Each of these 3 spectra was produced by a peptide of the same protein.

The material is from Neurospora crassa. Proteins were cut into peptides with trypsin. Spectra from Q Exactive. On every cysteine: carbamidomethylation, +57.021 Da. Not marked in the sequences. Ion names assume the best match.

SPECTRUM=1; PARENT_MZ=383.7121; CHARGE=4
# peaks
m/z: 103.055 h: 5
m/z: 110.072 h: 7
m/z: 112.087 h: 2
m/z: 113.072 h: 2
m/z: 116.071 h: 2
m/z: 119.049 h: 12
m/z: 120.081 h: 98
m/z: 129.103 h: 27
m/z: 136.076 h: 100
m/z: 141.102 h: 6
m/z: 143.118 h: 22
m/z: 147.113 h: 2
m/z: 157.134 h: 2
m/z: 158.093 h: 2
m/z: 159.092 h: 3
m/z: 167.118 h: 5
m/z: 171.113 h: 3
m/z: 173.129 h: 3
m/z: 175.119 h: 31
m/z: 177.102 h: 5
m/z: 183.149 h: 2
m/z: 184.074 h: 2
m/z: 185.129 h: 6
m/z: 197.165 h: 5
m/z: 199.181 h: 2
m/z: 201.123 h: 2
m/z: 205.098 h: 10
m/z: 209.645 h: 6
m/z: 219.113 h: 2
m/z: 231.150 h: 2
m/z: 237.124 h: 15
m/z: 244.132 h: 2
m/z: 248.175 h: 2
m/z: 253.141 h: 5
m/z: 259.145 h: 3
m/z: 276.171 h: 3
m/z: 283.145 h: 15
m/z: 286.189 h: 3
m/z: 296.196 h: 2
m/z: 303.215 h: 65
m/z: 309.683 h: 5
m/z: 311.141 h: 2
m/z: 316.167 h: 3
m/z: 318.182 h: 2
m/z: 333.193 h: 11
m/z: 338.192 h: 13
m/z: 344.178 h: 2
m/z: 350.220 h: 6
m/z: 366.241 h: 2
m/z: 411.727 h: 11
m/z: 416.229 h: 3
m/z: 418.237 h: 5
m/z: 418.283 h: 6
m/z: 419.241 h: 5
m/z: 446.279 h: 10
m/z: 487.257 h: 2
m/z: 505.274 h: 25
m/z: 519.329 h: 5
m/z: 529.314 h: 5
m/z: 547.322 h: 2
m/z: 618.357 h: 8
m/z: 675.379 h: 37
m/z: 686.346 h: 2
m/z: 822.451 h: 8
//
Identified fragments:
112.09	Imm-R-NH3
120.08	Imm-F
136.08	Imm-Y
143.12	int GI-CO
158.09	y1-NH3
171.11	int GI
173.13	int LS-CO
175.12	y1
177.10	int FG-CO
201.12	int LS
205.10	int FG
244.13	y4-H2O(2+)
248.18	a2
253.14	y4(2+)
259.15	b2-NH3
276.17	b2
283.15	int YF-CO
286.19	y2-NH3
303.22	y2
309.68	y5(2+)
311.14	int YF
316.17	b3-NH3
318.18	int FGI
333.19	b3
338.19	y6(2+)
411.73	y7(2+)
418.24	y3
418.28	a4
446.28	b4
487.26	y4-H2O
505.27	y4
519.33	a5
529.31	b5-H2O
547.32	b5
618.36	y5
675.38	y6
822.45	y7
Shortlist:
1. KFGITYFGLSDKR, probability 99%

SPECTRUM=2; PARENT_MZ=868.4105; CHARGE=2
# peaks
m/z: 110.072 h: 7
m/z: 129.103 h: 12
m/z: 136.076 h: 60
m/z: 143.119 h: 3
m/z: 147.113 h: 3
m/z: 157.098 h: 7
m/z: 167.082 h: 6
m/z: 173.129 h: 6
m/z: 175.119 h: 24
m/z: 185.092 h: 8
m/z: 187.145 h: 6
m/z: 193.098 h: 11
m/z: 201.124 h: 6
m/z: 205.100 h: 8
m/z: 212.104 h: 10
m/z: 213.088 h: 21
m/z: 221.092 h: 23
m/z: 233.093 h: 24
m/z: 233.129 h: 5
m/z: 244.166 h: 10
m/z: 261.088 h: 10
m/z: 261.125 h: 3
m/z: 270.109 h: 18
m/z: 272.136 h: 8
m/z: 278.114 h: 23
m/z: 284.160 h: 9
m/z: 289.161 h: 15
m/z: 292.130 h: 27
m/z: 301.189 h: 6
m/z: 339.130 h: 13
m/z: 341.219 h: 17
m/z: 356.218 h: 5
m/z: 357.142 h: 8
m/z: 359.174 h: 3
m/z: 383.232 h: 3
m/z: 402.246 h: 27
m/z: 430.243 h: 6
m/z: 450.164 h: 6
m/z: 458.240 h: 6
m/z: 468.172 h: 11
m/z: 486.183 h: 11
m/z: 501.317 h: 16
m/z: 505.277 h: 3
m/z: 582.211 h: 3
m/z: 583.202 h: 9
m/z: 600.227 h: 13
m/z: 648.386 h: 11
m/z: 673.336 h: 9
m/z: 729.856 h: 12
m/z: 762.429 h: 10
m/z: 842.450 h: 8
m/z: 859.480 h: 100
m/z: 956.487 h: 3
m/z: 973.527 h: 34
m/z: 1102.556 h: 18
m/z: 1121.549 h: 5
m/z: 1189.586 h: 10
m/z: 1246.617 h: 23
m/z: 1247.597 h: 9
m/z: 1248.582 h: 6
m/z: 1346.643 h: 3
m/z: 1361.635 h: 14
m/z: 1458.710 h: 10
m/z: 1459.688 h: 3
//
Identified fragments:
136.08	Imm-Y
175.12	y1
185.09	int PD-CO
212.10	int NP
213.09	int PD
261.09	b2-NH3
270.11	int PDG
272.14	y2-NH3
278.11	b2
289.16	y2
357.14	int PDGS
359.17	int PNF
402.25	y3
430.24	y7(2+)
458.24	int PNFV
486.18	int PDGSE
501.32	y4
600.23	int PDGSEN
648.39	y5
729.86	y13(2+)
762.43	y6
842.45	y7-NH3
859.48	y7
956.49	y8-NH3
973.53	y8
1102.56	y9
1189.59	y10
1246.62	y11
1361.64	y12
1458.71	y13
Shortlist:
1. YNPDGSENPNFVLNR, probability 99%

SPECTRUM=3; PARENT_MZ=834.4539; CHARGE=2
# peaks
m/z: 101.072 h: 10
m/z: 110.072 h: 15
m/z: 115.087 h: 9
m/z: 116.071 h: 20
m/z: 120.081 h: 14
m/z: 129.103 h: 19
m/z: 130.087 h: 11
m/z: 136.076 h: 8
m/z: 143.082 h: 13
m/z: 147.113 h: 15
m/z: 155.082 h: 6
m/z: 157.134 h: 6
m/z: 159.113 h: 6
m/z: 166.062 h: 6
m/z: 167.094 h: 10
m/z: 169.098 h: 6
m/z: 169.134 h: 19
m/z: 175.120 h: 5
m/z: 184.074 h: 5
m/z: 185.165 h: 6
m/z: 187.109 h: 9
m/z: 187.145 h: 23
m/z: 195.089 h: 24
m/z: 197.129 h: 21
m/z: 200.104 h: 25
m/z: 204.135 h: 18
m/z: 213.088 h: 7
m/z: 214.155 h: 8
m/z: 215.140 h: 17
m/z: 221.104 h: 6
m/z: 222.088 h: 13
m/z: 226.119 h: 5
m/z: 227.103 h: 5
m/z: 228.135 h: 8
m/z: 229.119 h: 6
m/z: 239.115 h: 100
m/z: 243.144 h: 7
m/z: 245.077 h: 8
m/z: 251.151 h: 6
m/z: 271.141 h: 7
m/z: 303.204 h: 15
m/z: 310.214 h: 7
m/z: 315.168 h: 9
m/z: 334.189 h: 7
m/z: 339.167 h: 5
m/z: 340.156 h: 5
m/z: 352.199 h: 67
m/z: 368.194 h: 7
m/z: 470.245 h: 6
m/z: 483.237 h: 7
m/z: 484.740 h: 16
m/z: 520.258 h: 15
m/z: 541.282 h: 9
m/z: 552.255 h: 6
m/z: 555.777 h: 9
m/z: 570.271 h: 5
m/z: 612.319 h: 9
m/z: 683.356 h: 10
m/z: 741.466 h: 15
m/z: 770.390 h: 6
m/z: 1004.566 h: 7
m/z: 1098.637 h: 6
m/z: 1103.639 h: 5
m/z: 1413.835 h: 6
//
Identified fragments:
110.07	Imm-H
115.09	int AA-CO
129.10	y1-H2O
130.09	y1-NH3
143.08	int AA
147.11	y1
169.13	int PV-CO
187.11	y2-NH3
197.13	int PV
204.14	y2
221.10	b2-H2O
239.12	b2
251.15	int HL
303.20	y3
334.19	b3-H2O
352.20	b3
470.25	int PVMAA
483.24	b4
484.74	b9(2+)
520.26	b10(2+)
541.28	int PVMAAA
555.78	b11(2+)
570.27	b5
683.36	b14(2+)
1098.64	y12
Shortlist:
1. THLMSPVMAAAAAIVGK, probability 99%

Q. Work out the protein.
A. 3-isopropylmalate dehydratase (leu-2, Q7RZ87).

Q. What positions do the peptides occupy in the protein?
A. KFGITYFGLSDKR (104-116), THLMSPVMAAAAAIVGK (457-473), YNPDGSENPNFVLNR (588-602).

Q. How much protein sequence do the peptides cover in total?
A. 6% (45 of 779 residues).